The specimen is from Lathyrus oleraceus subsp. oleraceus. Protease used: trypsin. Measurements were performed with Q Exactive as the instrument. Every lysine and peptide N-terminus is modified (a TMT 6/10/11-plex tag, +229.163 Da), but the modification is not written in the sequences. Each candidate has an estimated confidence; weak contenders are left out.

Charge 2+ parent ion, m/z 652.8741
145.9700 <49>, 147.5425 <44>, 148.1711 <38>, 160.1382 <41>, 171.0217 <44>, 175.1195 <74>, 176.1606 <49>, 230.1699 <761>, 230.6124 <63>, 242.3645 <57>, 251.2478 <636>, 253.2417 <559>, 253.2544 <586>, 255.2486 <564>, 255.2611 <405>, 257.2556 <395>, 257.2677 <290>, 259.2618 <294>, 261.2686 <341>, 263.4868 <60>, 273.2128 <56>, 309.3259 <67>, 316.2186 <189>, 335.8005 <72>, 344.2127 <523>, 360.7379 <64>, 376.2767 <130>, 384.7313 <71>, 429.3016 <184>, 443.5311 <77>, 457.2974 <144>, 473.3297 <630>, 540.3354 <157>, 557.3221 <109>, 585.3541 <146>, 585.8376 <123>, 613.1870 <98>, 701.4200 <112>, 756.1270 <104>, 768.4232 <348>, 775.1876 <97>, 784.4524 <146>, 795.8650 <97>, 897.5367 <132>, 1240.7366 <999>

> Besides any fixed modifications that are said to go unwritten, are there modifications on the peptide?
Yes, namely oxidation on M3.

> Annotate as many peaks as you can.
376.2767 → y1 +K
473.3297 → y2 +P
701.4200 → y4 +NN
344.2127 → b1 +N
457.2974 → b2 +L
784.4524 → y5-CH4SO
897.5367 → y6-CH4SO
540.3354 → b3-CH4SO
768.4232 → b5-CH4SO
316.2186 → a1
429.3016 → a2
230.1699 → intact tag

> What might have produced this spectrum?
NLM[Oxidation]NNPK
Estimated confidence: 98%